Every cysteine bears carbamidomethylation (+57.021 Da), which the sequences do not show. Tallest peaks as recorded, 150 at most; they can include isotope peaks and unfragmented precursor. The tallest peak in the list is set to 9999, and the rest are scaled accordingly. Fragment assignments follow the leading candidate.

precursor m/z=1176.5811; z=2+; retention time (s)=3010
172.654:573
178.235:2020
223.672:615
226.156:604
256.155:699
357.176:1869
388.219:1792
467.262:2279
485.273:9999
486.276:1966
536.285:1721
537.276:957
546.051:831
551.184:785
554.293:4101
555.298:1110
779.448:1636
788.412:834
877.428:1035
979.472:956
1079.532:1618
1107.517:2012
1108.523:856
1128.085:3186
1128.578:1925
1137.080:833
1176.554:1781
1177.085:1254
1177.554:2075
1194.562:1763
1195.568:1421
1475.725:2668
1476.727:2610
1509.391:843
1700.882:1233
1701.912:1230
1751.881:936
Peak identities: 388.219 is y4, 485.273 is y5 +P, 877.428 is y8 +PKS[+79.9663], 979.472 is b9, 1107.517 is b10 +Q, 1194.562 is b11 +S, 1475.725 is b14 +PAL, 1700.882 is b16 +PK, 467.262 is y5-H2O, 554.293 is y6-H3PO4, 779.448 is y8-H3PO4, 1079.532 is a10, 226.156 is int PK, 486.276 is y5 M+1, 555.298 is y6-H3PO4 M+1, 1108.523 is b10 M+1, 1195.568 is b11 M+1, 1476.727 is b14 M+1
Peptide matches:
1. ACTLELGPHQSPALPKS[+79.9663]PPGSK (0.90)
Modified residues: phosphorylation on S17
Theoretical neutral mass: 2351.1345 Da
Error: +5.6 ppm
Matched intensity: 61%
Species: Mus musculus
Precursor neutral mass: 2351.148 Da

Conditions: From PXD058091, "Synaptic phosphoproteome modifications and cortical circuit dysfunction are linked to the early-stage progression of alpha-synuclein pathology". The sample was prepared from Mus musculus. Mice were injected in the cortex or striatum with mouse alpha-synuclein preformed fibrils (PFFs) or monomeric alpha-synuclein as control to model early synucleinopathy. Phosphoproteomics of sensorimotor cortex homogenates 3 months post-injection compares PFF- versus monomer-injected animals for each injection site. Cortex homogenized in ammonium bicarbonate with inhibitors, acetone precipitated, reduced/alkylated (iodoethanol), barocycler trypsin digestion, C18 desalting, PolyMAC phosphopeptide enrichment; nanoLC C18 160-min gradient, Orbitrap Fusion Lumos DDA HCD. Sample conditions: strain: C57; material: sensorimotor cortex homogenate; treatment: monomeric alpha-synuclein (control); time: 3 months post-injection; extract: phosphopeptide enrichment (PolyMAC). The protease used was trypsin. The instrument was Orbitrap Fusion Lumos, and the fragmentation method was HCD.